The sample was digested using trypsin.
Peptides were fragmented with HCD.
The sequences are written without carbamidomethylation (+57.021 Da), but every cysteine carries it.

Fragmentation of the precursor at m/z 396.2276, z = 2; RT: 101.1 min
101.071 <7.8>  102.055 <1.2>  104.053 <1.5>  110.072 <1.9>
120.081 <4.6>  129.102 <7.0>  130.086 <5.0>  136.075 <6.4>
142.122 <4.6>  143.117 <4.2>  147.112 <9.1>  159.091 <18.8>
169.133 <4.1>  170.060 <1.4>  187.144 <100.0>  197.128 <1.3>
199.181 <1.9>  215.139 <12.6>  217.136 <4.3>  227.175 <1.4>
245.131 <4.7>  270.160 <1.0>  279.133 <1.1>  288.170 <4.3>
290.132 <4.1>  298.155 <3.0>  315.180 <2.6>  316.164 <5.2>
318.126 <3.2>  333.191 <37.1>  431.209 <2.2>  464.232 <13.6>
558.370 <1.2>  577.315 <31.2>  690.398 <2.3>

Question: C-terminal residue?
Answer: It is lysine (K).

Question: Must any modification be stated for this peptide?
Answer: The answer is no.

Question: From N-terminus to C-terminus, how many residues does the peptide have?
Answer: Number of residues: 7.

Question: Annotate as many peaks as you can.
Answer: a2 187.144 | y5 577.315 | y4 464.232 | b2 215.139 | y1 147.112 | y1-H2O 129.102 | y1-NH3 130.086 | int. TSE 318.126 | y6 690.398 | int. LTSE 431.209 | int. LL-CO 199.181 | int. LL 227.175 | b2-H2O 197.128 | imm E 102.055

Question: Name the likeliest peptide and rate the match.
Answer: {"TLLTSEK": 0.98}

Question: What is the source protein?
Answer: Golgin subfamily A member 4 (GOLGA4, Q13439), residues 310 to 316.

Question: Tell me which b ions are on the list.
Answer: b2.